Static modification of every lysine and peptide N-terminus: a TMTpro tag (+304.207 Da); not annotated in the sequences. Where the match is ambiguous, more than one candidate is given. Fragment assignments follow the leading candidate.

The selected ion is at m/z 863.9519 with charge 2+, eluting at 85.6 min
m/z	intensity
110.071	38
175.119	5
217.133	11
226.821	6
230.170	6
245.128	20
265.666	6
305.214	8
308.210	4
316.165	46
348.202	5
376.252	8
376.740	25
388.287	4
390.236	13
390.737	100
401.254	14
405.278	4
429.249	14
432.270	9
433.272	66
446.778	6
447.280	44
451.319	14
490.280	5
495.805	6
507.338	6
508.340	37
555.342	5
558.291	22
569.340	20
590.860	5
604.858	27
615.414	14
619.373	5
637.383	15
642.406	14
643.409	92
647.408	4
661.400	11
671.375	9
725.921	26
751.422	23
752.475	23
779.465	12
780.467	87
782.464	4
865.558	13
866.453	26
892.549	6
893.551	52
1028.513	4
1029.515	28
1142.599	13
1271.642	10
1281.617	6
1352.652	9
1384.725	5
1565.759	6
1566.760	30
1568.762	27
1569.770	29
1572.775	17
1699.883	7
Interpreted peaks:
175.119,y1
490.280,y4
376.252,b1
305.214,intact tag
ID: AAGMMGLTAEMLAR
Confidence: about even
Measured neutral mass: 1725.889 Da

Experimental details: Enzyme used for proteolysis: trypsin. MS used: Orbitrap Fusion Lumos.